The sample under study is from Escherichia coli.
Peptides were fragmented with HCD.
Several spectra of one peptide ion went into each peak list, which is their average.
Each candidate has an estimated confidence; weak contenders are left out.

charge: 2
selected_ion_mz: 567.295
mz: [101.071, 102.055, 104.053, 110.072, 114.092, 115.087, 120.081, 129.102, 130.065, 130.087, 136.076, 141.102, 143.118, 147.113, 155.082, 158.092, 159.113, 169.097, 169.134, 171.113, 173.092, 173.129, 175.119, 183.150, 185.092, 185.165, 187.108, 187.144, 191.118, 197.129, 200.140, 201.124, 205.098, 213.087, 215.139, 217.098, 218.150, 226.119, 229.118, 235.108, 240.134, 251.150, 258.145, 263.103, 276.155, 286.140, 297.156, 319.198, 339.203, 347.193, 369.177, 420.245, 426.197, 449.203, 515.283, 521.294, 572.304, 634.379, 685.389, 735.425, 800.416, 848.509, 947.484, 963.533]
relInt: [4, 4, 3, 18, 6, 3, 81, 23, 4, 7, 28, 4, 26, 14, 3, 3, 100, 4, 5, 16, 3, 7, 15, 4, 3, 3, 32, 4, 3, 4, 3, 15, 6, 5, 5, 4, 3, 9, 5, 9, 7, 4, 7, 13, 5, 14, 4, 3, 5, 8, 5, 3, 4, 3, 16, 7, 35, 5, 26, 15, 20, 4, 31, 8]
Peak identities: 102.055 -> imm. E | 120.081 -> imm. F | 129.102 -> y1-H2O | 130.087 -> y1-NH3 | 143.118 -> int(LG-CO) | 147.113 -> y1 | 155.082 -> int(GP) | 159.113 -> a2 | 169.097 -> b2-H2O | 171.113 -> int(LG) | 187.108 -> b2 | 201.124 -> int(DL-CO) | 226.119 -> int(GPA) | 229.118 -> int(DL) | 235.108 -> int(FD-CO) | 240.134 -> int(PAA) | 258.145 -> y5^2+ | 263.103 -> int(FD) | 276.155 -> y2 | 286.140 -> int(DLG) | 297.156 -> int(GPAA) | 339.203 -> int(LGPA) | 347.193 -> y3 | 369.177 -> int(PAAE) | 449.203 -> b4 | 515.283 -> y5 | 572.304 -> y6 | 685.389 -> y7 | 800.416 -> y8 | 947.484 -> y9
Call: SVFDLGPAAEK
Probability correct: 99%
PTMs: none
Calculated mass: 1132.5764 Da
Matched intensity: 73%
Bond coverage: 8 of 10
Species: Escherichia coli
Order not fixed by the main ion series: S1-V2, P7-A8